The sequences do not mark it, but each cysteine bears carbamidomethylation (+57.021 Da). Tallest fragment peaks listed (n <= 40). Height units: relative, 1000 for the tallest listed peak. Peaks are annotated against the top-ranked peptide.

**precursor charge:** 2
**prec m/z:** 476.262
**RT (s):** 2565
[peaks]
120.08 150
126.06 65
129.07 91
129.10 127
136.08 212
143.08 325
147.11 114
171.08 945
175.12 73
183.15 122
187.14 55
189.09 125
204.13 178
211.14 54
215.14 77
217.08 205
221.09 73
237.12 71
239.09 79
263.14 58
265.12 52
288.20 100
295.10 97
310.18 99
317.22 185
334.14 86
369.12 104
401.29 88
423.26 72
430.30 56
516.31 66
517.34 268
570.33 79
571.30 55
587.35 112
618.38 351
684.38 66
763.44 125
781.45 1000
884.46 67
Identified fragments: y7 (781.45), b1 (171.08), y6 (618.38), a1 (143.08), y5 (517.34), imm Y (136.08), y3 (317.22), y2 (204.13), y1-H2O (129.10), y7-H2O (763.44), internal TS (189.09), y1 (147.11), b2 (334.14), internal YT-CO (237.12), y4 (430.30), internal YT (265.12)
Proposed peptide: [Acetyl]-QYTSLLGK
Conf.: 99%
Formula: C43H70N10O14
Intensity explained: 67%
Cleavages seen: 7 of 7
Source protein: Diablo IAP-binding mitochondrial protein (DIABLO, Q9NR28)
Position in protein: 116-123
Organism: Homo sapiens

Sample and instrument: The analysed material came from Homo sapiens. The protease here was trypsin. Fragmentation used: HCD.